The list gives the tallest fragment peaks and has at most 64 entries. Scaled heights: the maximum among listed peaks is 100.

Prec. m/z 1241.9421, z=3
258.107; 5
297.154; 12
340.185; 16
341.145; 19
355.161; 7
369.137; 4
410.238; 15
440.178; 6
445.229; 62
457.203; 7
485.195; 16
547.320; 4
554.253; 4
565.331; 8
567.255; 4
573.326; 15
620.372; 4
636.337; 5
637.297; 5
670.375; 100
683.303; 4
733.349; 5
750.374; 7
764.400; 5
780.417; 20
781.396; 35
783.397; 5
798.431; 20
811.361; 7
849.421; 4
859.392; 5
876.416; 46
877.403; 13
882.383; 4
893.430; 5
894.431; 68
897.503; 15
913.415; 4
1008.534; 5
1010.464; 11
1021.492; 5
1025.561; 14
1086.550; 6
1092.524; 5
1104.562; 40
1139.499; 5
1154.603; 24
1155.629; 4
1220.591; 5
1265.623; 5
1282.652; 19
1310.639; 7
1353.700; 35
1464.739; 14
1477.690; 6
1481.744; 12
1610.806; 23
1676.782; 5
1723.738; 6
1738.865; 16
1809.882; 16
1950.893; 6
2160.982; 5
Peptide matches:
1) GSPDQPQALPLPEQAQEQAQEQAQEQVQPKPLES (90%)
Modified residues: none | Formula: C158H251N45O59 | Theoretical neutral mass: 3722.8024 Da | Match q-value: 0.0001 | Precursor neutral mass: 3722.804 Da
Assignments:
258.107; 5 internal EQ
297.154; 12 internal PQA
340.185; 16 internal LPE
341.145; 19 internal PDQ
355.161; 7 internal PEQ
369.137; 4 none
410.238; 15 internal PQAL
440.178; 6 none
445.229; 62 y(4)
457.203; 7 a(5)
485.195; 16 b(5)
547.320; 4 none
554.253; 4 internal PEQAQ
565.331; 8 internal PKPLE
567.255; 4 none
573.326; 15 y(5)
620.372; 4 internal PQALPL
636.337; 5 internal PLPEQA
637.297; 5 internal PDQPQA
670.375; 100 y(6)
683.303; 4 internal PEQAQE
733.349; 5 none
750.374; 7 none
764.400; 5 none
780.417; 20 y(7)-18
781.396; 35 y(7)-17
783.397; 5 none
798.431; 20 y(7)
811.361; 7 none
849.421; 4 none
859.392; 5 none
876.416; 46 b(9)-18
877.403; 13 b(9)-17
882.383; 4 none
893.430; 5 none
894.431; 68 b(9)
897.503; 15 y(8)
913.415; 4 none
1008.534; 5 y(9)-17
1010.464; 11 none
1021.492; 5 none
1025.561; 14 y(9)
1086.550; 6 b(11)-18
1092.524; 5 none
1104.562; 40 b(11)
1139.499; 5 none
1154.603; 24 y(10)
1155.629; 4 none
1220.591; 5 none
1265.623; 5 y(11)-17
1282.652; 19 y(11)
1310.639; 7 y(23)(2+)
1353.700; 35 y(12)
1464.739; 14 y(13)-17
1477.690; 6 none
1481.744; 12 y(13)
1610.806; 23 y(14)
1676.782; 5 none
1723.738; 6 none
1738.865; 16 y(15)
1809.882; 16 y(16)
1950.893; 6 none
2160.982; 5 none

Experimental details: Proteins were cut into peptides with trypsin. Tandem mass spectra were obtained on Q Exactive Plus.